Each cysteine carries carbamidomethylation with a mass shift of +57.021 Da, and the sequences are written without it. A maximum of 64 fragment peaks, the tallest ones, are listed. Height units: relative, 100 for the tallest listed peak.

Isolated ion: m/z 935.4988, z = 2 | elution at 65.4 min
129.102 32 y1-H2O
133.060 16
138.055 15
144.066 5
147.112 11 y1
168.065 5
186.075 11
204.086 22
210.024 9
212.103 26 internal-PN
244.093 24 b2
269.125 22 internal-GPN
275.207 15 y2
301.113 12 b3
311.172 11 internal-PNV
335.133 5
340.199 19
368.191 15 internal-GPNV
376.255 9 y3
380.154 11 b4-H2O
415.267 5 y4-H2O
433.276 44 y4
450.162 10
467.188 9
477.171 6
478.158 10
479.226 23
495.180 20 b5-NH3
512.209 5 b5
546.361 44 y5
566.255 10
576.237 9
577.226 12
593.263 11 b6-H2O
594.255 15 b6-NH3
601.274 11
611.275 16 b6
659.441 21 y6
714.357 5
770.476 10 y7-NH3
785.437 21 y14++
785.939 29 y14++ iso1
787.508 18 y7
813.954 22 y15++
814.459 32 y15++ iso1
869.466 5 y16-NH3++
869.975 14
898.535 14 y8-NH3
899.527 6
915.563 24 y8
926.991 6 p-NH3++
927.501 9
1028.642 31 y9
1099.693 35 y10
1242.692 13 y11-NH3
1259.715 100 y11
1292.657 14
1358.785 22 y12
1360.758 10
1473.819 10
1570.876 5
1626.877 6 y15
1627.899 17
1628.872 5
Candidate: DQGPNVCALQQILGTKK
How sure: 0.99
Modifications: only the fixed ones | Monoisotopic mass: 1868.9778 Da | Intensity explained: 71% | Cleavages seen: 14 of 16 | From protein: Periostin (POSTN, Q15063) | Protein's organism: Homo sapiens | Residues whose order the peaks leave open: D1-Q2, P4-N5

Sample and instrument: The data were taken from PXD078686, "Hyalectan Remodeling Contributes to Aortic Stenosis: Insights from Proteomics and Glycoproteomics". Taxonomy: Homo sapiens. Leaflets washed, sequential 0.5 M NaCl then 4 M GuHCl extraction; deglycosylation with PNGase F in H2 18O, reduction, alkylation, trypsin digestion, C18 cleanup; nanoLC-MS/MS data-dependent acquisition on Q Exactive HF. Sample details: material: aortic valve leaflet; extract: 4 M guanidine hydrochloride extract (core matrisome), deglycosylated. Protein digestion was performed with trypsin. Tandem mass spectra were obtained on Q Exactive HF by means of HCD fragmentation.